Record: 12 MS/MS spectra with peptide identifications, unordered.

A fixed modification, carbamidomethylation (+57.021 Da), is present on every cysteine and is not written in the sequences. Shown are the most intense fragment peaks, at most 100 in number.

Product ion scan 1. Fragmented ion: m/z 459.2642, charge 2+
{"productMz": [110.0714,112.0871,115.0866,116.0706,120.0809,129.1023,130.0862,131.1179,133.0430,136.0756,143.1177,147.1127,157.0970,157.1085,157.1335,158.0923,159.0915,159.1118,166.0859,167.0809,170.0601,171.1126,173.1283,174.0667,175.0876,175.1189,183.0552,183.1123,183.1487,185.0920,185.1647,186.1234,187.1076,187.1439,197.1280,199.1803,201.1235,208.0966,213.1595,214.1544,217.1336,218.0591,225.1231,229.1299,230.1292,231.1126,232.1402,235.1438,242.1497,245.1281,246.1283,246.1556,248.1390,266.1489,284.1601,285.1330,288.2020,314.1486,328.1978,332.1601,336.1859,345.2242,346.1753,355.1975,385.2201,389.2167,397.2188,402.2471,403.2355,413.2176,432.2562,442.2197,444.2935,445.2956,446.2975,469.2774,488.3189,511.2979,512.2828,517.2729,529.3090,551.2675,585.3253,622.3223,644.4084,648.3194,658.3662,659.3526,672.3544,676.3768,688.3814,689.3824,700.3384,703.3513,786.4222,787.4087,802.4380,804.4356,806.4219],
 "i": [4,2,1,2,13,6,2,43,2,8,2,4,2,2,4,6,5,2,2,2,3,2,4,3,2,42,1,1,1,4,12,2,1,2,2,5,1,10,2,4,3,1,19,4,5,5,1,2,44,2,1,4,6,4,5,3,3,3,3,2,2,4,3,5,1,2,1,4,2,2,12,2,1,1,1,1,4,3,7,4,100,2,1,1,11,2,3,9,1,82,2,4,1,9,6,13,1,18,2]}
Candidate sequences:
1. IQFPSVAR | 99%
Chemical formula: C42H68N12O11
Annotated peaks:
175.1189	y1
246.1556	y2
345.2242	y3
432.2562	y4
529.3090	y5
676.3768	y6
804.4356	y7
242.1497	b2
389.2167	b3
157.1085	y1-H2O
158.0923	y1-NH3
229.1299	y2-NH3
328.1978	y3-NH3
511.2979	y5-H2O
512.2828	y5-NH3
658.3662	y6-H2O
659.3526	y6-NH3
786.4222	y7-H2O
787.4087	y7-NH3
225.1231	b2-NH3
214.1544	a2
143.1177	int. VA-CO
157.0970	int. PS-CO
159.1118	int. SV-CO
167.0809	int. PS-H2O
171.1126	int. VA
185.0920	int. PS
187.1076	int. SV
217.1336	int. FP-CO
245.1281	int. FP
266.1489	int. PSV-H2O
284.1601	int. PSV
314.1486	int. FPS-H2O
332.1601	int. FPS
355.1975	int. PSVA
112.0871	imm. R-NH3
120.0809	imm. F

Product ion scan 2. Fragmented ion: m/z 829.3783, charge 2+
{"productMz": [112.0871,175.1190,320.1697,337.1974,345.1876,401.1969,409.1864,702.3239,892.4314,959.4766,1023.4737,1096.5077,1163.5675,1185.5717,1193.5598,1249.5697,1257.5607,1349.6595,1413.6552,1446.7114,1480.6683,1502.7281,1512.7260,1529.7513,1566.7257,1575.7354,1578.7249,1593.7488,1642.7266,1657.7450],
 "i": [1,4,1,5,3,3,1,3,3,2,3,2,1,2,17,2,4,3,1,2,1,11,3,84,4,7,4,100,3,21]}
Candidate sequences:
1. M(ox)PRPPPAEMPESM(ox)R | 90%
Chemical formula: C68H112N20O22S3
Annotated peaks:
175.1190	y1
409.1864	y3
1257.5607	y11
1413.6552	y12
401.1969	b3
892.4314	b8
1023.4737	b9
1249.5697	b11
345.1876	y3-CH4SO
702.3239	y6-CH4SO
1096.5077	y10-CH4SO
1193.5598	y11-CH4SO
1349.6595	y12-CH4SO
1446.7114	y13-CH4SO
337.1974	b3-CH4SO
959.4766	b9-CH4SO
1185.5717	b11-CH4SO
1657.7450	parent
112.0871	imm. R-NH3

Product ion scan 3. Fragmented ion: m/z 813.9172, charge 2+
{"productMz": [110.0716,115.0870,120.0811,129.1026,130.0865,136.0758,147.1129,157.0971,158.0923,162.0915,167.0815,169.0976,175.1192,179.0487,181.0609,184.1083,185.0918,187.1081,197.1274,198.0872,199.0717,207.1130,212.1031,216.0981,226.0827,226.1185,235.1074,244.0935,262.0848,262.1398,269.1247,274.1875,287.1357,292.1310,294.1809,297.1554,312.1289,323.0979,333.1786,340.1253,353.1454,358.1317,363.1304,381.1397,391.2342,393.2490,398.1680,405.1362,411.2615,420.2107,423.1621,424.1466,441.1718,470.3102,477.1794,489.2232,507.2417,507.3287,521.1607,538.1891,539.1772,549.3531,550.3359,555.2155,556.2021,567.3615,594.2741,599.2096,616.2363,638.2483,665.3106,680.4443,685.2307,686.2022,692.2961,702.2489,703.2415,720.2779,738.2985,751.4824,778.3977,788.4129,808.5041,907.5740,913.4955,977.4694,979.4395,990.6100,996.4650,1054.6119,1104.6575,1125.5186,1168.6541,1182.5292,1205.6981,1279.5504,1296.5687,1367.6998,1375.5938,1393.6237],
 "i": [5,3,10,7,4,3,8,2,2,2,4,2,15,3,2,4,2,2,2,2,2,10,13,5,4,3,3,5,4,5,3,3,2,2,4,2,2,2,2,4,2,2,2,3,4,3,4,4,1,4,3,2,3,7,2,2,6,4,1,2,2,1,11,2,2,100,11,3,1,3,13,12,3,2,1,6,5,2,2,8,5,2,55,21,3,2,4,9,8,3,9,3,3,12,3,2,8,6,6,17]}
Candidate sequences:
1. ENNTNM(ox)VGAIPPVVR | 99%
Chemical formula: C68H115N21O23S
Annotated peaks:
175.1192	y1
274.1875	y2
470.3102	y4
567.3615	y5
680.4443	y6
751.4824	y7
808.5041	y8
907.5740	y9
1054.6119	y10
1168.6541	y11
244.0935	b2
358.1317	b3
158.0923	y1-NH3
550.3359	y5-NH3
990.6100	y10-CH4SO
1104.6575	y11-CH4SO
1205.6981	y12-CH4SO
226.0827	b2-H2O
340.1253	b3-H2O
441.1718	b4-H2O
555.2155	b5-H2O
556.2021	b5-NH3
702.2489	b6-H2O
703.2415	b6-NH3
216.0981	a2
129.1026	int. VG-CO
157.0971	int. VG
197.1274	int. PV
262.0848	int. NM(ox)
294.1809	int. PPV
393.2490	int. PPVV
477.1794	int. NTNM(ox)

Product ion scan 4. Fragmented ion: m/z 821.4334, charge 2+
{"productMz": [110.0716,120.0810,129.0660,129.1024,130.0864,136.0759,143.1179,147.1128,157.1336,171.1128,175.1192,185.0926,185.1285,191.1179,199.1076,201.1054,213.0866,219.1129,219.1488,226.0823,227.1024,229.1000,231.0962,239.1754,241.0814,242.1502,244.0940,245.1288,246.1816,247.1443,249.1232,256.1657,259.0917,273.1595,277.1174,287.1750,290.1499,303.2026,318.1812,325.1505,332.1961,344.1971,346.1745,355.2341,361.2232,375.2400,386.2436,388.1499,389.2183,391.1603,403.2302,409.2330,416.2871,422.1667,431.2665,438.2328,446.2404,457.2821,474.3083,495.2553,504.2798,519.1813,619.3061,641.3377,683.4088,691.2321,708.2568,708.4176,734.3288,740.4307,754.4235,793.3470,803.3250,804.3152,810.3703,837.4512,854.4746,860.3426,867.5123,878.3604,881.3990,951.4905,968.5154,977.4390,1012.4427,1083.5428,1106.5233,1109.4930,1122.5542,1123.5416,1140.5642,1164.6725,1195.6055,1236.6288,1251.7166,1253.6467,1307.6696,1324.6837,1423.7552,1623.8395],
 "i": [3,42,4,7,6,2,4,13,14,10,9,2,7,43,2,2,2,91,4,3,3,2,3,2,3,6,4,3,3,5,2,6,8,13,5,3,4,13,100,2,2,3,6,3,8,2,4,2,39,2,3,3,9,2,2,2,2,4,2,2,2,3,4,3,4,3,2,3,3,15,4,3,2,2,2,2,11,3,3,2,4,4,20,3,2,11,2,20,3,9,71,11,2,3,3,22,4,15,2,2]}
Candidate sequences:
1. QDFSPSIILHSLER | 90%
Chemical formula: C73H116N20O23
Annotated peaks:
175.1192	y1
504.2798	y4
641.3377	y5
754.4235	y6
867.5123	y7
1164.6725	y10
1251.7166	y11
244.0940	b2
391.1603	b3
226.0823	b2-H2O
110.0716	imm. H
120.0810	imm. F

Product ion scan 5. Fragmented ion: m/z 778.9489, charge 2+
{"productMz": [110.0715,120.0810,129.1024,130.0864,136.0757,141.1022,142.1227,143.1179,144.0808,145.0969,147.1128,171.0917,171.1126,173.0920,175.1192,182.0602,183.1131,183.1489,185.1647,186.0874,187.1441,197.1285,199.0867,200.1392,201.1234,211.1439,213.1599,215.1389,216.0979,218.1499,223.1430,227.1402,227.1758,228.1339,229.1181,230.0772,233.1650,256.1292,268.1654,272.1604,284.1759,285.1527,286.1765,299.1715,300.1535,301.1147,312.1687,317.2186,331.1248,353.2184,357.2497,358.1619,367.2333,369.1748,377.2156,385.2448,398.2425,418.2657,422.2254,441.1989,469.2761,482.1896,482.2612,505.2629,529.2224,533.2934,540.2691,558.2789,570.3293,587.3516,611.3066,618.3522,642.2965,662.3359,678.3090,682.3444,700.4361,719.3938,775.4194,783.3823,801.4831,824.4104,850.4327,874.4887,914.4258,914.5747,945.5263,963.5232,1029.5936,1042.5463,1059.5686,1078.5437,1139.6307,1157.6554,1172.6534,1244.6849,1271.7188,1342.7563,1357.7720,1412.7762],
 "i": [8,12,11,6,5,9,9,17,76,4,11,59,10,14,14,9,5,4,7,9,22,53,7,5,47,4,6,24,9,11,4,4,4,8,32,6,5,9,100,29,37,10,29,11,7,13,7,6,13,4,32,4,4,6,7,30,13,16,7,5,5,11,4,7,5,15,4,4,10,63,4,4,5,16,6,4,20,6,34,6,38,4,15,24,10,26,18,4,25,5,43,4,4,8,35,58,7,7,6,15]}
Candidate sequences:
1. ITAVINAVLEDTVAK | 99%
Chemical formula: C69H121N17O23
Protein match: RNA cytidine acetyltransferase (LOC118271275, A0A9R0DR79)
Annotated peaks:
147.1128	y1
218.1499	y2
317.2186	y3
418.2657	y4
533.2934	y5
662.3359	y6
775.4194	y7
874.4887	y8
945.5263	y9
1059.5686	y10
1172.6534	y11
1271.7188	y12
1342.7563	y13
215.1389	b2
286.1765	b3
385.2448	b4
1139.6307	b11
129.1024	y1-H2O
130.0864	y1-NH3
200.1392	y2-H2O
201.1234	y2-NH3
1042.5463	y10-NH3
197.1285	b2-H2O
268.1654	b3-H2O
367.2333	b4-H2O
187.1441	a2
357.2497	a4
272.1604	int. TAV
299.1715	int. INA
358.1619	int. LED
398.2425	int. AVIN

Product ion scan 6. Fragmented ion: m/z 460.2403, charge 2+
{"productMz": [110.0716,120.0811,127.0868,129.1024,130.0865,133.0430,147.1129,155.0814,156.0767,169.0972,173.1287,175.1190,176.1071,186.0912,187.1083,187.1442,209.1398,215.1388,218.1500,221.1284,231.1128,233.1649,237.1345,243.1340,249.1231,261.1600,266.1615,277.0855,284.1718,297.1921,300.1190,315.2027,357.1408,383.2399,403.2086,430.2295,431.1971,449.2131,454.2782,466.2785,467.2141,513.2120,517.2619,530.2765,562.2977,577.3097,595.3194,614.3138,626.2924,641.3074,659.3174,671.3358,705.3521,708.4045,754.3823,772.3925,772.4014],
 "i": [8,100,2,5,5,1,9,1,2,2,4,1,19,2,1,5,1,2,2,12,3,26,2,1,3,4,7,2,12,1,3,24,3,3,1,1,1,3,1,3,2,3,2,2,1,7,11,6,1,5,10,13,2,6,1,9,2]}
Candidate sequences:
1. FLEM(ox)VHK | 99%
Chemical formula: C42H66N10O11S
Annotated peaks:
147.1129	y1
284.1718	y2
383.2399	y3
530.2765	y4
659.3174	y5
772.4014	y6
261.1600	b2
129.1024	y1-H2O
130.0865	y1-NH3
266.1615	y2-H2O
466.2785	y4-CH4SO
595.3194	y5-CH4SO
641.3074	y5-H2O
708.4045	y6-CH4SO
233.1649	a2
209.1398	int. VH-CO
215.1388	int. LE-CO
237.1345	int. VH
243.1340	int. LE
277.0855	int. EM(ox)
513.2120	int. EM(ox)VH
110.0716	imm. H
120.0811	imm. F

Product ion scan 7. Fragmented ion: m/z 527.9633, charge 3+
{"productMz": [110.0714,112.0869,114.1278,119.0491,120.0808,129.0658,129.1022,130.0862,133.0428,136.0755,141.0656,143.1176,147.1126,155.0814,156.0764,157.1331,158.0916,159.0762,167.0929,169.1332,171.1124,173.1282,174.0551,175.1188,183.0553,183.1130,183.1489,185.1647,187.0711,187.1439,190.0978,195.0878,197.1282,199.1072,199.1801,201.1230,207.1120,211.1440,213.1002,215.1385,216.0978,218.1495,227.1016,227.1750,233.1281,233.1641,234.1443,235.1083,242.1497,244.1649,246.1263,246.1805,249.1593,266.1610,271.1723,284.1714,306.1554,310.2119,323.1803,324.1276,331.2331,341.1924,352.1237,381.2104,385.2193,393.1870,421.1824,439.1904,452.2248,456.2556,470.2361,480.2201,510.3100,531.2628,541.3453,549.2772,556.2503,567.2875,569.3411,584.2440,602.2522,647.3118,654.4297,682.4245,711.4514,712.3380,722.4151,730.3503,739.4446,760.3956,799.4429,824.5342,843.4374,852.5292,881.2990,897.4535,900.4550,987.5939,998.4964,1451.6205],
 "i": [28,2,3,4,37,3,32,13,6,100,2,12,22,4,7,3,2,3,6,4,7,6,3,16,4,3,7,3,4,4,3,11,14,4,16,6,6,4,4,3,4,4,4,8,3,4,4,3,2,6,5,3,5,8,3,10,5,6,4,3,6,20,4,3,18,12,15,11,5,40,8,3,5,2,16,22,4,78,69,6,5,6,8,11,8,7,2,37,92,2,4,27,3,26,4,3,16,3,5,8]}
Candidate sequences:
1. RIDALLGIYPEGHK | 99%
Chemical formula: C72H116N20O20
Protein match: NADH dehydrogenase [ubiquinone] flavoprotein 2, mitochondrial (LOC118272875, A0A2H1VT59)
Annotated peaks:
147.1126	y1
284.1714	y2
341.1924	y3
470.2361	y4
567.2875	y5
730.3503	y6
843.4374	y7
900.4550	y8
385.2193	b3
456.2556	b4
569.3411	b5
682.4245	b6
739.4446	b7
852.5292	b8
129.1022	y1-H2O
130.0862	y1-NH3
266.1610	y2-H2O
323.1803	y3-H2O
452.2248	y4-H2O
549.2772	y5-H2O
712.3380	y6-H2O
722.4151	b7-NH3
541.3453	a5
654.4297	a6
711.4514	a7
824.5342	a8
143.1176	int. LG-CO
159.0762	int. DA-CO
167.0929	int. GH-CO
171.1124	int. LG
187.0711	int. DA
195.0878	int. GH
199.1072	int. PE-CO
199.1801	int. LL-CO
227.1016	int. PE
227.1750	int. LL
324.1276	int. EGH
421.1824	int. PEGH
110.0714	imm. H
112.0869	imm. R-NH3
136.0755	imm. Y

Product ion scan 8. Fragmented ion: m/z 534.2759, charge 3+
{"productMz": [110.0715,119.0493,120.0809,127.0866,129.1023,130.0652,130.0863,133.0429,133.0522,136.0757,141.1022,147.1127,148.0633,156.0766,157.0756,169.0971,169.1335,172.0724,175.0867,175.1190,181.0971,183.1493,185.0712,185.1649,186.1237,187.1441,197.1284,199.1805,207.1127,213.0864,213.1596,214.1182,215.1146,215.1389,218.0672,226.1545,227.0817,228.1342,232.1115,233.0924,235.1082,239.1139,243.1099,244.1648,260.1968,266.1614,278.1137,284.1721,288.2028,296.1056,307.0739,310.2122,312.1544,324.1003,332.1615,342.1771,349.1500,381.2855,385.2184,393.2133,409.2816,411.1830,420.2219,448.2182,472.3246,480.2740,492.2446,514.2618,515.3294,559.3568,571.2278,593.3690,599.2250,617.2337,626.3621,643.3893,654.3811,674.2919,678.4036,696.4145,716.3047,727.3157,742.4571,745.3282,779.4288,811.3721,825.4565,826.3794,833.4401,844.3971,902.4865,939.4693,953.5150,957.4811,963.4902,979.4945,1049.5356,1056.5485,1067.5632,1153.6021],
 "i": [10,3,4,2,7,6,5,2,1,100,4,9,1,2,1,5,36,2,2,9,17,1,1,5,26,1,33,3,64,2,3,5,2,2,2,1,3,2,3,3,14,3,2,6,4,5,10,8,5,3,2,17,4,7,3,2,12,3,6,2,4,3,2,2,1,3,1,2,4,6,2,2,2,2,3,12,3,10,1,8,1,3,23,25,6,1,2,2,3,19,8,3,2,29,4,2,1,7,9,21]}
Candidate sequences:
1. AYNVPVLVACETHK | 99%
Chemical formula: C71H113N19O21S
Annotated peaks:
147.1127	y1
284.1721	y2
385.2184	y3
514.2618	y4
674.2919	y5
745.3282	y6
844.3971	y7
957.4811	y8
1056.5485	y9
1153.6021	y10
235.1082	b2
349.1500	b3
448.2182	b4
129.1023	y1-H2O
130.0863	y1-NH3
266.1614	y2-H2O
727.3157	y6-H2O
826.3794	y7-H2O
939.4693	y8-H2O
207.1127	a2
420.2219	a4
169.1335	int. VP-CO
185.1649	int. VL-CO
186.1237	int. NV-CO
197.1284	int. VP
213.1596	int. VL
214.1182	int. NV
239.1139	int. TH
278.1137	int. YN
310.2122	int. PVL
409.2816	int. VPVL
110.0715	imm. H
133.0429	imm. C(cam)
136.0757	imm. Y

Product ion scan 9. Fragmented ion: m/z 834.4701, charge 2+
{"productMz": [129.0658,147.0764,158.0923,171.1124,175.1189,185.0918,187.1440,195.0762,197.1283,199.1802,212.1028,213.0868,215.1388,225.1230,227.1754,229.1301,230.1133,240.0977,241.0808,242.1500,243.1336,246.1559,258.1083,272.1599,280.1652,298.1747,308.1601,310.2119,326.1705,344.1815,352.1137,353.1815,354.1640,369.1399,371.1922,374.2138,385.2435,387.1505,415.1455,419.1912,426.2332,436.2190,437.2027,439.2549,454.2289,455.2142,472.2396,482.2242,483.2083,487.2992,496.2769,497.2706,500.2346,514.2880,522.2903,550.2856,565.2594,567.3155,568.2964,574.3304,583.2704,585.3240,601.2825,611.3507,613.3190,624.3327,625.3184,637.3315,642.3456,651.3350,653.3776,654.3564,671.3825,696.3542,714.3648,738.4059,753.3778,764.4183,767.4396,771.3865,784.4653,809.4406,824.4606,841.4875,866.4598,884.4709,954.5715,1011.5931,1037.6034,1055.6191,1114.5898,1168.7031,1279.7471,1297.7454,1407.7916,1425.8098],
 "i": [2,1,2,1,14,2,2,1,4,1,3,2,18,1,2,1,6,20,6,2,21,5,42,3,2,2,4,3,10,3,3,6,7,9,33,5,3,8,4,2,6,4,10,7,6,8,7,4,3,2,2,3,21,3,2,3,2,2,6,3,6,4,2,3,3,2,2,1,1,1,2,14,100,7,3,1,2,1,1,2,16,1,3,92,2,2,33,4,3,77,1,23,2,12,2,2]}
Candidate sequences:
1. LEQEITLGIPSLQAR | 99%
Chemical formula: C73H126N20O24
Protein match: Nuclear valosin-containing protein-like (LOC118267430, A0A2H1WAY0)
Annotated peaks:
175.1189	y1
246.1559	y2
374.2138	y3
487.2992	y4
574.3304	y5
671.3825	y6
784.4653	y7
841.4875	y8
954.5715	y9
1055.6191	y10
1168.7031	y11
1297.7454	y12
1425.8098	y13
243.1336	b2
371.1922	b3
500.2346	b4
613.3190	b5
714.3648	b6
884.4709	b8
158.0923	y1-NH3
229.1301	y2-NH3
653.3776	y6-H2O
654.3564	y6-NH3
767.4396	y7-NH3
824.4606	y8-NH3
1037.6034	y10-H2O
1407.7916	y13-H2O
225.1230	b2-H2O
353.1815	b3-H2O
354.1640	b3-NH3
482.2242	b4-H2O
483.2083	b4-NH3
696.3542	b6-H2O
809.4406	b7-H2O
866.4598	b8-H2O
215.1388	a2
472.2396	a4
585.3240	a5
171.1124	int. LG
185.0918	int. PS
230.1133	int. EQ-CO
240.0977	int. EQ-H2O
242.1500	int. LQ
258.1083	int. EQ
272.1599	int. TLG
280.1652	int. IPS-H2O
298.1747	int. IPS
326.1705	int. EIT-H2O
344.1815	int. EIT
369.1399	int. EQE-H2O
385.2435	int. ITLG
387.1505	int. EQE
426.2332	int. PSLQ
497.2706	int. PSLQA

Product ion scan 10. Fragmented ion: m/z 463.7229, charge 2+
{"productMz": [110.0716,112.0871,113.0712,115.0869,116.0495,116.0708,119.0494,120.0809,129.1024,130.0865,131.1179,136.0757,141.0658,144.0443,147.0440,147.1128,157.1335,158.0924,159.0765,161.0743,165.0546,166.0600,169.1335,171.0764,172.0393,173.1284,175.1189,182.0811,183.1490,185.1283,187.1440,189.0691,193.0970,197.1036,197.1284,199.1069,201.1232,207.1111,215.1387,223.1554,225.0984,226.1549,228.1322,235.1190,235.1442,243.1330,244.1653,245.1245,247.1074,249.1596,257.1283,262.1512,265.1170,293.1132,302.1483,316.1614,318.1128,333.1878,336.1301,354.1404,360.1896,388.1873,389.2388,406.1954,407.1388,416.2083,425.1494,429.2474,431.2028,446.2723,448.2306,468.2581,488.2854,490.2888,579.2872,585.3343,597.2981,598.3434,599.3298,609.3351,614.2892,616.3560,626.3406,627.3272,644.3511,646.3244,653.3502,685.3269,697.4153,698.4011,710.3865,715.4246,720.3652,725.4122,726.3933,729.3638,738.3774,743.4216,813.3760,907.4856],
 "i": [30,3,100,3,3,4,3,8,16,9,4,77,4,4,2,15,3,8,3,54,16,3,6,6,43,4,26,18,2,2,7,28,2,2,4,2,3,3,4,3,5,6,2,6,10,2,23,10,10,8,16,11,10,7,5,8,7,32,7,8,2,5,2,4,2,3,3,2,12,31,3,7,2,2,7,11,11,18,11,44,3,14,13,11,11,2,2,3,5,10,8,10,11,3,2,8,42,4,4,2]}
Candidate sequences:
1. GMEYLASR | 99%
Chemical formula: C39H63N11O13S
Annotated peaks:
175.1189	y1
262.1512	y2
333.1878	y3
446.2723	y4
609.3351	y5
738.3774	y6
189.0691	b2
318.1128	b3
158.0924	y1-NH3
245.1245	y2-NH3
316.1614	y3-NH3
429.2474	y4-NH3
720.3652	y6-H2O
161.0743	a2
388.1873	int. EYL-H2O
406.1954	int. EYL
112.0871	imm. R-NH3
136.0757	imm. Y

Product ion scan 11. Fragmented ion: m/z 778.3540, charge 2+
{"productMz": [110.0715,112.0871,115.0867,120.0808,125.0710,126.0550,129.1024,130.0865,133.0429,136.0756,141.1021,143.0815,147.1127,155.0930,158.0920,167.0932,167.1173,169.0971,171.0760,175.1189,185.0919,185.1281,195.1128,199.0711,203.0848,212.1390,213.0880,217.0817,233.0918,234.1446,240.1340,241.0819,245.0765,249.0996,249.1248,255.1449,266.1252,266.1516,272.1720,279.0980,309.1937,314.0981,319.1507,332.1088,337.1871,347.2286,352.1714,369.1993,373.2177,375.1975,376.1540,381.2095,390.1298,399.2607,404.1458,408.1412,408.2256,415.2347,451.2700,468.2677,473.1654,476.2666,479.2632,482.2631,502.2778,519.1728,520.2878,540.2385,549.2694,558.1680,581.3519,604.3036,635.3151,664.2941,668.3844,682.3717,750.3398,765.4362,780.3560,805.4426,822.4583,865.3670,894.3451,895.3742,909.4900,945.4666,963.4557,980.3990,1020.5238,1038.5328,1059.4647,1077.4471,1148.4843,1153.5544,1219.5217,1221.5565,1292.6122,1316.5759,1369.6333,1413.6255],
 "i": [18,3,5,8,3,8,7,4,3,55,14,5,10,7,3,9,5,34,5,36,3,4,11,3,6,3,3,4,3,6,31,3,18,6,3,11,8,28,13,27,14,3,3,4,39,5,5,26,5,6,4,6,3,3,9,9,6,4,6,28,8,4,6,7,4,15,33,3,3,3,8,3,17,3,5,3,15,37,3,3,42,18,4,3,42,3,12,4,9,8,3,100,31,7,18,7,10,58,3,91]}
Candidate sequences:
1. AAPPAAPDDDDFTPR | 99%
Chemical formula: C67H98N18O25
Annotated peaks:
175.1189	y1
272.1720	y2
373.2177	y3
520.2878	y4
635.3151	y5
750.3398	y6
865.3670	y7
980.3990	y8
1077.4471	y9
1148.4843	y10
1219.5217	y11
1316.5759	y12
1413.6255	y13
143.0815	b2
240.1340	b3
337.1871	b4
408.2256	b5
479.2632	b6
158.0920	y1-NH3
255.1449	y2-NH3
502.2778	y4-H2O
125.0710	b2-H2O
115.0867	a2
212.1390	a3
309.1937	a4
141.1021	int. AP-CO
167.1173	int. PP-CO
169.0971	int. AP
185.0919	int. PD-CO
195.1128	int. PP
213.0880	int. PD
249.1248	int. FT
266.1516	int. APP
549.2694	int. PPAAPD
558.1680	int. PDDDD
112.0871	imm. R-NH3
120.0808	imm. F

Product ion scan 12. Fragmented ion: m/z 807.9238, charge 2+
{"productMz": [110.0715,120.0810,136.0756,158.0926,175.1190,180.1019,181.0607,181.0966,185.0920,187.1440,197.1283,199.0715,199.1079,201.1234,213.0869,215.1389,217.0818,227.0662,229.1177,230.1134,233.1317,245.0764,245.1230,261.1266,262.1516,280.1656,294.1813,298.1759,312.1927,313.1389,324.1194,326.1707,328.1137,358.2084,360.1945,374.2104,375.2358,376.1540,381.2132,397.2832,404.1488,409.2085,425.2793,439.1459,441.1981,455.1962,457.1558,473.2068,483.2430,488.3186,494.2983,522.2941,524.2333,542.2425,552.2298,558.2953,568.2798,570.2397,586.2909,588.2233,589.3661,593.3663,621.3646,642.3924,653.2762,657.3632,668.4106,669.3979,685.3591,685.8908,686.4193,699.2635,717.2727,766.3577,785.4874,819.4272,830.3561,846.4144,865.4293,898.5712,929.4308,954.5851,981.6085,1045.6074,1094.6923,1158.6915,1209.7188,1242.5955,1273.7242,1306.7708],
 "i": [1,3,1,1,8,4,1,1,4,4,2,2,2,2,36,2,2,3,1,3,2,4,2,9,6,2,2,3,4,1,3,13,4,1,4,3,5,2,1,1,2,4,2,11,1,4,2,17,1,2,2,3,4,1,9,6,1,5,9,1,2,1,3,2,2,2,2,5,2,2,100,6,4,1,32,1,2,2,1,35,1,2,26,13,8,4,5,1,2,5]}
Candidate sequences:
1. EDPDLM(ox)LVPTIISR | 99%
Chemical formula: C70H119N17O24S
Protein match: PAX3- and PAX7-binding protein 1 (LOC118262638, A0A9R0DUF7)
Annotated peaks:
175.1190	y1
262.1516	y2
375.2358	y3
488.3186	y4
589.3661	y5
686.4193	y6
785.4874	y7
898.5712	y8
1045.6074	y9
1158.6915	y10
1273.7242	y11
685.8908	y12 2+
245.0764	b2
457.1558	b4
570.2397	b5
717.2727	b6
830.3561	b7
929.4308	b8
158.0926	y1-NH3
245.1230	y2-NH3
358.2084	y3-NH3
668.4106	y6-H2O
669.3979	y6-NH3
981.6085	y9-CH4SO
1094.6923	y10-CH4SO
1209.7188	y11-CH4SO
1306.7708	y12-CH4SO
227.0662	b2-H2O
324.1194	b3-H2O
439.1459	b4-H2O
552.2298	b5-H2O
653.2762	b6-CH4SO
699.2635	b6-H2O
766.3577	b7-CH4SO
865.4293	b8-CH4SO
217.0818	a2
542.2425	a5
181.0966	int. PT-H2O
185.0920	int. DP-CO
187.1440	int. TI-CO
197.1283	int. VP
199.1079	int. PT
201.1234	int. IS
213.0869	int. DP
215.1389	int. TI
229.1177	int. DL
233.1317	int. LM(ox)-CO
261.1266	int. LM(ox)
280.1656	int. VPT-H2O
294.1813	int. PTI-H2O
298.1759	int. VPT
312.1927	int. PTI
326.1707	int. PDL
328.1137	int. DPD
360.1945	int. M(ox)LV
374.2104	int. LM(ox)L
376.1540	int. DLM(ox)
441.1981	int. DPDL
473.2068	int. PDLM(ox)
586.2909	int. PDLM(ox)L
685.3591	int. PDLM(ox)LV

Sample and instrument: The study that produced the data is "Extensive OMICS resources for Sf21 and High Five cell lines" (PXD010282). Organisms in this study: Spodoptera frugiperda and Trichoplusia ni. Digest: trypsin. Peaks come from MaxQuant's processed lists, in which most multiply charged fragments are given as 1+.